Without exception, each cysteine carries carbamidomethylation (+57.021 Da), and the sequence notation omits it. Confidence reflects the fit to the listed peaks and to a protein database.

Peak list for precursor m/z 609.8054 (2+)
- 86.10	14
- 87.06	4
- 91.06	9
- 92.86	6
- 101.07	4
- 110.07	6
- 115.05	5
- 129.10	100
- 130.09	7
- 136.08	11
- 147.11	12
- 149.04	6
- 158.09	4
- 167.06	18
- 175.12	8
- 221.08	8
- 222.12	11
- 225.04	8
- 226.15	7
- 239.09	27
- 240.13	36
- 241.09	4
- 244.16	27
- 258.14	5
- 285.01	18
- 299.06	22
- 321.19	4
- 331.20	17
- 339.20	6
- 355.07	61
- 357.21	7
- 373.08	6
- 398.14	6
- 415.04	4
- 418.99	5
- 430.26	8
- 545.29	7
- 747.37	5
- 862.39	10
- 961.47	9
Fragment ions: 147.11 -> y1 +K, 244.16 -> y2 +P, 331.20 -> y3 +S, 430.26 -> y4 +V, 545.29 -> y5 +D, 747.37 -> y7 +AM, 862.39 -> y8 +D, 961.47 -> y9 +V, 258.14 -> b2 +EK, 357.21 -> b3 +V, 129.10 -> y1-H2O, 130.09 -> y1-NH3, 226.15 -> y2-H2O, 240.13 -> b2-H2O, 339.20 -> b3-H2O
Peptide call: EKVDAMDVSPK (99%)
Precursor error: +0.0 ppm | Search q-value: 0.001 | Precursor neutral mass: 1217.596 Da

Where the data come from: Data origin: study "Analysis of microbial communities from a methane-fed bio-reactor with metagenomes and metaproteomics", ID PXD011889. Sample conditions: organism: bioreactor microbial community (Methylocystis, Pseudoxanthomonas, Meiothermus); treatment: methane with selenate as electron acceptor. Digestion of the proteins employed trypsin. Fragmentation was carried out by HCD, with Q Exactive Plus as the instrument.